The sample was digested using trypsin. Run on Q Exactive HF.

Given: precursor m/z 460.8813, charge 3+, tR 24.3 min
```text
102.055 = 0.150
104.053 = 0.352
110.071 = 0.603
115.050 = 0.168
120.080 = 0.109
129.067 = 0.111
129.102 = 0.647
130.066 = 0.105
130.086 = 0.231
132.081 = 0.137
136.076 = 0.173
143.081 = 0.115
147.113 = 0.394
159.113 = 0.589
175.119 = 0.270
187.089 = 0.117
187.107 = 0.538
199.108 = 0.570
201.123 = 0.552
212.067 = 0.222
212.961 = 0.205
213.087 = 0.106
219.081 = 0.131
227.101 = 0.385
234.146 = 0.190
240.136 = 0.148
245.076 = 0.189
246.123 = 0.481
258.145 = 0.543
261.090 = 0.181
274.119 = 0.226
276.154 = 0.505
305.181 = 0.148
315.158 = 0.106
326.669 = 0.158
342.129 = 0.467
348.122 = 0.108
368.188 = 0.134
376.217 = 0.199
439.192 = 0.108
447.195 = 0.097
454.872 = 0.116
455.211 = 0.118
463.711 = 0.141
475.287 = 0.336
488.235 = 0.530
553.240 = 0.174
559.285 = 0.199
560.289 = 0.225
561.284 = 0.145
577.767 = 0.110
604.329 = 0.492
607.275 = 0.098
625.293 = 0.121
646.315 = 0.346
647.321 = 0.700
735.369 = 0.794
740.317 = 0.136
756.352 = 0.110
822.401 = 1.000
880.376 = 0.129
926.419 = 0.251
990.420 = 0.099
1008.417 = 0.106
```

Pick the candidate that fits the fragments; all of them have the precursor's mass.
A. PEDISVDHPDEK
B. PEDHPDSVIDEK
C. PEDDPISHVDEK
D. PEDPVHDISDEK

A (PEDISVDHPDEK). Match counts for b and y ions: 13 for A, 7 for B, 6 for C and 6 for D.

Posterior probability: 99%
Ions assigned: 129.10 -> y1-H2O, 110.07 -> H immonium, 199.11 -> a2, 258.15 -> y2-H2O, 488.24 -> y4, 276.15 -> y2, 342.13 -> b3, 147.11 -> y1, 227.10 -> b2, 926.42 -> y8, 130.09 -> y1-NH3, 553.24 -> b10++, 102.06 -> E immonium, 463.71 -> y8++, 740.32 -> y6, 625.29 -> y5, 455.21 -> b4, 187.09 -> y3-H2O++, 454.87 -> precursor-H2O+++, 577.77 -> y10++, 439.19 -> int(SVDH), 130.07 -> y2-NH3++, 607.28 -> y5-H2O, 447.20 -> b8++